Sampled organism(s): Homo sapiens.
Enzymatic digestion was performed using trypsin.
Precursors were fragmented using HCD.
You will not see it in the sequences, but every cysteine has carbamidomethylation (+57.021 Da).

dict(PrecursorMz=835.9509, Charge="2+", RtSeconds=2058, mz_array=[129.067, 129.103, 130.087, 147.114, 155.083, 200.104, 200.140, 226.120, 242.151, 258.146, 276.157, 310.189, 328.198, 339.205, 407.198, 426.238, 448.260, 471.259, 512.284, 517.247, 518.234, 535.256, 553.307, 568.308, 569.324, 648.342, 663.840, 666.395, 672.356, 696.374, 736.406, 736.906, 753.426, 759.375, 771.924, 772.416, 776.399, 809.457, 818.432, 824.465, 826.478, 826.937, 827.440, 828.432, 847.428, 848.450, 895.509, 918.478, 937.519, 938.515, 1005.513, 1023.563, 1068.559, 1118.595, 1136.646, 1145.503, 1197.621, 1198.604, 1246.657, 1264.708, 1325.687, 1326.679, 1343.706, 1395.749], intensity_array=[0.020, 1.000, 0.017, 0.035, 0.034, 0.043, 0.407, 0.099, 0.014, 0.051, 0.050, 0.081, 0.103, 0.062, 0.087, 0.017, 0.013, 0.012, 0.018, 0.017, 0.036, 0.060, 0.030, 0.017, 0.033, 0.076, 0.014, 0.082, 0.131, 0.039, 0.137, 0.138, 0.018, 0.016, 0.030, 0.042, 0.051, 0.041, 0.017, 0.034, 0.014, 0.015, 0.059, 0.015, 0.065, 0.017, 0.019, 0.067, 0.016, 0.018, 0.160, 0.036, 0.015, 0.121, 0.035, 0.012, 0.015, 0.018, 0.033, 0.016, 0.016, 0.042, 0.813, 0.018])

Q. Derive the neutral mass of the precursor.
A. Multiplying (m/z − 1.00728) by 2 gives a neutral mass of 1669.887 Da.

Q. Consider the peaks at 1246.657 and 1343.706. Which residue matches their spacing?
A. It works out to 97.049, which fits proline (P) (residue mass 97.053).

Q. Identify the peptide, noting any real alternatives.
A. {"GAAKPQLSAAQLQMEK": "confident, 99%"}

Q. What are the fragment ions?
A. {"y1-H2O": 129.103, "y12": 1343.706, "int. AK": 200.140, "y9": 1005.513, "y13(2+) isotope": 736.906, "y13(2+)": 736.406, "y12(2+)": 672.356, "y10": 1118.595, "b4": 328.198, "int. PQ": 226.120, "y3": 407.198, "b7": 666.395, "b4-H2O": 310.189, "y5": 648.342, "y8": 918.478, "y7": 847.428, "int. PQL": 339.205, "y4": 535.256, "prec-NH3(2+)": 827.440, "y6": 776.399, "y2-H2O": 258.146, "y2": 276.157, "b3": 200.104, "y12-NH3": 1326.679, "b11": 1023.563, "y4-NH3": 518.234, "b12": 1136.646, "y1": 147.114, "b9": 824.465, "y11": 1246.657, "b6": 553.307, "y14(2+)": 771.924, "b2": 129.067, "b10": 895.509, "b14": 1395.749, "b8": 753.426, "b11(2+)": 512.284, "int. PQLSAA": 568.308, "int. PQLS": 426.238, "y1-NH3": 130.087, "y4-H2O": 517.247, "y12-H2O": 1325.687, "b13": 1264.708, "y6-NH3": 759.375, "prec-H2O(2+)": 826.937, "int. QL": 242.151, "y12-NH3(2+)": 663.840, "b10(2+)": 448.260}

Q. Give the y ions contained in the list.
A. y1, y2, y3, y4, y5, y6, y7, y8, y9, y10, y11, y12, y13 and y14.